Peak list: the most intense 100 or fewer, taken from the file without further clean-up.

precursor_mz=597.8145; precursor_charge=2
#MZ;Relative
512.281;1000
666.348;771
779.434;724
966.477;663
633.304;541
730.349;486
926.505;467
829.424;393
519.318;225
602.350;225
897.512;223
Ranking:
* NGPFIM[Oxidation]LSATK - 0.99
Mods: oxidation on M6
Formula: C53H87N13O16S
Theoretical neutral mass: 1193.6114 Da
Precursor error: +2.5 ppm
Backbone bonds with an ion: 5 of 10
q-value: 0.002
Neutral mass: 1193.614 Da
Stretches of unproven order: N1-G2, L7-K11
Peak labels: y9++ = 512.281 | y5 = 519.318 | y6-CH4SO = 602.350 | y6 = 666.348 | y7 = 779.434 | y8 = 926.505

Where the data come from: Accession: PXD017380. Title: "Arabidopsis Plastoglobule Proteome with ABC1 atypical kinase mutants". The sample is from Arabidopsis thaliana. The digest was prepared with trypsin. Instrument of acquisition: Q Exactive.